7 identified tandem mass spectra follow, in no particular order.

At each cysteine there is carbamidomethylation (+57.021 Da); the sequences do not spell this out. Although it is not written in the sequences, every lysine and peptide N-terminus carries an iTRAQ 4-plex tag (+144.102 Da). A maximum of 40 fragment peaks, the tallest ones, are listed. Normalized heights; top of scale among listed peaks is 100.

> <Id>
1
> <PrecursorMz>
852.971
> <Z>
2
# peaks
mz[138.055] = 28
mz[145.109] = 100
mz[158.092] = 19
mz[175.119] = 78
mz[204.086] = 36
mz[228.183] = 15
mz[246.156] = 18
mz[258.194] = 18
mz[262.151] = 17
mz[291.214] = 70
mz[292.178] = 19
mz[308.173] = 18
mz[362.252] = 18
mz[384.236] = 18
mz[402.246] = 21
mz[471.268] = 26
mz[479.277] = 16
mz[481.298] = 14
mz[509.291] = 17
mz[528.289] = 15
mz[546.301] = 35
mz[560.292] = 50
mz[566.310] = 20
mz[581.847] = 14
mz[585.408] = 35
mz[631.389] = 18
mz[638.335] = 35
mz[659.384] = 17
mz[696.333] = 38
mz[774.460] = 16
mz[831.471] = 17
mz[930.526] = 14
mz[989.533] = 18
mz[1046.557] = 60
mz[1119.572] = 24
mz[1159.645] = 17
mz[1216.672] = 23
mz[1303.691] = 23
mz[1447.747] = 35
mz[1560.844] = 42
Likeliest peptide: LGSSGLGSASSIQAAVR
Est. probability: 99%
Formula: C68[13C]3H125N22[15N]O25
Share of listed intensity explained: 49%
Bonds covered: 8 of 16
Neutral mass: 1703.927 Da
Matched peaks:
tag ion	145.109
y1-NH3	158.092
y1	175.119
b1	258.194
b3-H2O	384.236
b3	402.246
b4-H2O	471.268
b5-H2O	528.289
b5	546.301
a6	631.389
b6	659.384
y8	831.471
y10	989.533
y11	1046.557
y12	1159.645
y13	1216.672
y14	1303.691
y16	1447.747

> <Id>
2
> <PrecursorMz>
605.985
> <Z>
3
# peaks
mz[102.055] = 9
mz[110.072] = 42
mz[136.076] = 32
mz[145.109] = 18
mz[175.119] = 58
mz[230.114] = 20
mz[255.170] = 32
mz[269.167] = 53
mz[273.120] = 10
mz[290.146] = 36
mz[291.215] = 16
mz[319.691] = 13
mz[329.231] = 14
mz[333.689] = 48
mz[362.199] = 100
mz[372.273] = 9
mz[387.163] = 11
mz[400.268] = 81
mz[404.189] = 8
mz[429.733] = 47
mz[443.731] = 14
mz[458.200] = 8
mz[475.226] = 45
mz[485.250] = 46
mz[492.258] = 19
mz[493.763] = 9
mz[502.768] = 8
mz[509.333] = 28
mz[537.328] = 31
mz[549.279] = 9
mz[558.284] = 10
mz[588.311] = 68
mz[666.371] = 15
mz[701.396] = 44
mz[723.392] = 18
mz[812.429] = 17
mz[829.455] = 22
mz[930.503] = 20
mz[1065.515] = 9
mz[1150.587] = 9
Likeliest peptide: IAAHEGYTQIIANDR
Est. probability: 99%
Formula: C76[13C]3H126N23[15N]O25
Share of listed intensity explained: 86%
Bonds covered: 13 of 14
Neutral mass: 1814.933 Da
Matched peaks:
immonium E	102.055
immonium H	110.072
immonium Y	136.076
tag ion	145.109
y1	175.119
internal-TQ	230.114
b4++	269.167
y2-NH3	273.120
y2	290.146
b2	329.231
b5++	333.689
b6++	362.199
a3	372.273
y3-NH3	387.163
b3	400.268
y3	404.189
b7++	443.731
y4-NH3	458.200
y4	475.226
b8-H2O++	485.250
a4	509.333
b4	537.328
b9-H2O++	549.279
b9++	558.284
y5	588.311
b5	666.371
y6	701.396
b6	723.392
y7-NH3	812.429
y7	829.455
y8	930.503
y10	1150.587

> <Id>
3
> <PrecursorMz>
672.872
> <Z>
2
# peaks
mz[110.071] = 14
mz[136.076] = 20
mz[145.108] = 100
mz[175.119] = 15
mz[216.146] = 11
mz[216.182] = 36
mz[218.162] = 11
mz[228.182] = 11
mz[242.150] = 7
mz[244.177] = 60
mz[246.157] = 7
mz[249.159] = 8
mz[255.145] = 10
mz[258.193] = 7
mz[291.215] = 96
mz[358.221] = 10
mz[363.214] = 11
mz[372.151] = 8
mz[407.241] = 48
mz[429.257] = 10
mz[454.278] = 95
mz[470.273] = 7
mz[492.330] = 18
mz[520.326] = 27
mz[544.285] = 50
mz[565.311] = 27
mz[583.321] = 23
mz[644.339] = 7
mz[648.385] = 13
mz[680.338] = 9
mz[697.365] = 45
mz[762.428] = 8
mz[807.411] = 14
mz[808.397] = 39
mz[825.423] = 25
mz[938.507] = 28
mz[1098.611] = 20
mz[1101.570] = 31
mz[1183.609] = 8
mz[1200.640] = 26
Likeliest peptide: VYLQNEYK
Est. probability: 99%
Formula: C57[13C]6H97N13[15N]2O17
Share of listed intensity explained: 76%
Bonds covered: 7 of 7
Neutral mass: 1343.729 Da
Matched peaks:
immonium Y	136.076
tag ion	145.108
a1	216.182
internal-LQ	242.150
b1	244.177
y1	291.215
internal-QNE	372.151
b2	407.241
y2	454.278
a3	492.330
b3	520.326
y3-H2O	565.311
y3	583.321
b4	648.385
y4-NH3	680.338
y4	697.365
b5	762.428
y5-H2O	807.411
y5-NH3	808.397
y5	825.423
y6	938.507
y7	1101.570

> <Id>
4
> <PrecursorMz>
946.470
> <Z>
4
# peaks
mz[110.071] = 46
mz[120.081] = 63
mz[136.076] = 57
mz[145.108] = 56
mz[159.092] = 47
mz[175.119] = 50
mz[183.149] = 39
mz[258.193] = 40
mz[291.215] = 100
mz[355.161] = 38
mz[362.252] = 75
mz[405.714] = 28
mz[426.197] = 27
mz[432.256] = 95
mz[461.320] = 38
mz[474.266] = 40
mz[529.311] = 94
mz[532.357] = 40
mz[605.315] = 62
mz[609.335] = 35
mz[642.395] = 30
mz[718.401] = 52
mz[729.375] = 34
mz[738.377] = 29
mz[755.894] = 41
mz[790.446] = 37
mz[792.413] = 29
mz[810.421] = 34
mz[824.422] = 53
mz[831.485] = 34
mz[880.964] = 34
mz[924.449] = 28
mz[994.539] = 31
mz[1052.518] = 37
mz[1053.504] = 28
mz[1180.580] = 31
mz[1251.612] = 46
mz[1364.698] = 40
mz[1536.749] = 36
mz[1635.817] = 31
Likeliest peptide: GHALGETLACLPSEVQPAPSLLSQEEWESLFSR
Est. probability: 90%
Formula: C164[13C]3H260N43[15N]O54S
Share of listed intensity explained: 32%
Bonds covered: 9 of 32
Neutral mass: 3781.851 Da
Matched peaks:
immonium H	110.071
immonium F	120.081
tag ion	145.108
immonium W	159.092
y1	175.119
b7++	405.714
y5	609.335
y6	738.377
b7-H2O	792.413
b7	810.421
y7	924.449
b9	994.539
y18++	1052.518
y8	1053.504
b12	1364.698

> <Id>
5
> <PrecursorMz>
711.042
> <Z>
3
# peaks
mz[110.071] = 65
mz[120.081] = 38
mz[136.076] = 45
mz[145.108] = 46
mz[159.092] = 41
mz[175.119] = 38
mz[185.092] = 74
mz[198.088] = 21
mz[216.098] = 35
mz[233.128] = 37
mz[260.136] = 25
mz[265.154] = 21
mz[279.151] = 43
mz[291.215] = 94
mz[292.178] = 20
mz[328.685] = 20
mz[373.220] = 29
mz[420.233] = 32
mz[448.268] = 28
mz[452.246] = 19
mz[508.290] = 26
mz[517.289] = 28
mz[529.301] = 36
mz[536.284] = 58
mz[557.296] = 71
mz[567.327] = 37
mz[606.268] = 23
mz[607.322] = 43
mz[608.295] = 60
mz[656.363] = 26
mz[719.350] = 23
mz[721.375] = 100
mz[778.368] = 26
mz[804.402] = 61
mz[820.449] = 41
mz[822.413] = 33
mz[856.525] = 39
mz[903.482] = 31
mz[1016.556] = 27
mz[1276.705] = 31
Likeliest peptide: GAFHVYPYLDGTVFEK
Est. probability: 90%
Formula: C97[13C]6H147N21[15N]2O26
Share of listed intensity explained: 35%
Bonds covered: 5 of 15
Neutral mass: 2130.104 Da
Matched peaks:
immonium H	110.071
immonium F	120.081
immonium Y	136.076
tag ion	145.108
b4++	279.151
y1	291.215
b5++	328.685
b3	420.233
a4	529.301
b4	557.296
y3	567.327
b5	656.363

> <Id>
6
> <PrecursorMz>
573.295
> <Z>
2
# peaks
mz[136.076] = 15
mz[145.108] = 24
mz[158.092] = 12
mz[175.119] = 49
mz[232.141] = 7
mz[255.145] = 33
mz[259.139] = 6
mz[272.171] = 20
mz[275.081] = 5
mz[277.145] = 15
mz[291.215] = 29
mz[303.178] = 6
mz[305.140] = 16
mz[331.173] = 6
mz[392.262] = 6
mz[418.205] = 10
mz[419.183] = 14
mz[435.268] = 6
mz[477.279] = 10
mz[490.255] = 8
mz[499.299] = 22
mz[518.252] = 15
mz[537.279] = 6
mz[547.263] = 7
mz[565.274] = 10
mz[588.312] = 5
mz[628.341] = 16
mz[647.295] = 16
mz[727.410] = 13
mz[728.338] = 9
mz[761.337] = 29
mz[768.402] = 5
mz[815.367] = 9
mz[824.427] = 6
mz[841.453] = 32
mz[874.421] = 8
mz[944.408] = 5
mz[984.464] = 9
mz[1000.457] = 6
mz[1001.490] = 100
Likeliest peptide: CNVENLPR
Est. probability: 99%
Formula: C44[13C]3H80N15[15N]O15S
Share of listed intensity explained: 55%
Bonds covered: 7 of 7
Neutral mass: 1144.575 Da
Matched peaks:
tag ion	145.108
y1-NH3	158.092
y1	175.119
y2-NH3	255.145
y2	272.171
a1	277.145
b1	305.140
b2	419.183
a3	490.255
y4	499.299
b3	518.252
y5	628.341
b4	647.295
y6	727.410
b5	761.337
y7-NH3	824.427
y7	841.453
b6	874.421

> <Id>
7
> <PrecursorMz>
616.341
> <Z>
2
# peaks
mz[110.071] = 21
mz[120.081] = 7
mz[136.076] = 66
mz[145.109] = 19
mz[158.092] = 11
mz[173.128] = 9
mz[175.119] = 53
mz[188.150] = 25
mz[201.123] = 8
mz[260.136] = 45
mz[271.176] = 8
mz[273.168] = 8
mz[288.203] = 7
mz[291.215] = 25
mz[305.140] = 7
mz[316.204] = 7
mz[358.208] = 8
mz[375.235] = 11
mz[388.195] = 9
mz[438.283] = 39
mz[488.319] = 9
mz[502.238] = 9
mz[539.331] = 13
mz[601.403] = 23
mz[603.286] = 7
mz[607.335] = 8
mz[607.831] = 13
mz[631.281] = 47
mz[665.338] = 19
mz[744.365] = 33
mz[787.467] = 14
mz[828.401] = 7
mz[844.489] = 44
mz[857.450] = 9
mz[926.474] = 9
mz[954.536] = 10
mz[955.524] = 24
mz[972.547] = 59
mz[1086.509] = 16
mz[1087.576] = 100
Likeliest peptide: DQGGELLSLR
Est. probability: 99%
Formula: C49[13C]3H90N15[15N]O18
Share of listed intensity explained: 58%
Bonds covered: 9 of 9
Neutral mass: 1230.667 Da
Matched peaks:
tag ion	145.109
y1-NH3	158.092
internal-LS-CO	173.128
y1	175.119
internal-LS	201.123
b1	260.136
y2-NH3	271.176
y2	288.203
y3-NH3	358.208
y3	375.235
b2	388.195
y4	488.319
b4	502.238
y5	601.403
a5	603.286
p-H2O++	607.335
p-NH3++	607.831
b5	631.281
b6	744.365
y7	787.467
y8	844.489
b7	857.450
b8-H2O	926.474
y9-H2O	954.536
y9-NH3	955.524
y9	972.547

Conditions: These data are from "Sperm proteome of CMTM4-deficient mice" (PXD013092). The sample was sourced from Mus musculus. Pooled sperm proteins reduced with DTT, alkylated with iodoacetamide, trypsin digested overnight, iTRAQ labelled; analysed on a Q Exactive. Sample details: material: sperm; itraq mix: Cmtm4 knockout and wild type. Peptides were generated by digestion with trypsin. The instrument in this experiment was Q Exactive.